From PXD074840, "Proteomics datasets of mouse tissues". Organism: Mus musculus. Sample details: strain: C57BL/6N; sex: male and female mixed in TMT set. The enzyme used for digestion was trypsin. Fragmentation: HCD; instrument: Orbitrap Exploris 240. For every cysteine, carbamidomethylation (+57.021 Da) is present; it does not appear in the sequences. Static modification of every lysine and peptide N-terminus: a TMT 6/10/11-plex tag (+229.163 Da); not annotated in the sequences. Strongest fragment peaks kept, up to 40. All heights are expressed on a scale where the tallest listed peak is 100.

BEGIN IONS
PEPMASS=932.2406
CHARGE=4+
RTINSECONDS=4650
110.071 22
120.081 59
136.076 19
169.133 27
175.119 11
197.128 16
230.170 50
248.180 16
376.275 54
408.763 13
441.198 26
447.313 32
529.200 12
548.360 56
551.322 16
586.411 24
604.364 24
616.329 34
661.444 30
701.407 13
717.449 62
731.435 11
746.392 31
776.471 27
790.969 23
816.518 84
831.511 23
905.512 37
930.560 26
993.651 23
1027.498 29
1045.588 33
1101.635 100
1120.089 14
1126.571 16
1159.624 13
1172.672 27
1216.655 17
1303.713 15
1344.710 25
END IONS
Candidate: EWAPGAEGVFLTGEFSGWNPFSHPYKK
Probability correct: 90%
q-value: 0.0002
Measured neutral mass: 3724.933 Da
Ions assigned: 376.275 [y1], 993.651 [y4], 731.435 [y8 2+], 1120.089 [y15 2+], 616.329 [b3], 1027.498 [b8], 1126.571 [b9], 110.071 [immonium H], 120.081 [immonium F], 136.076 [immonium Y], 230.170 [whole tag]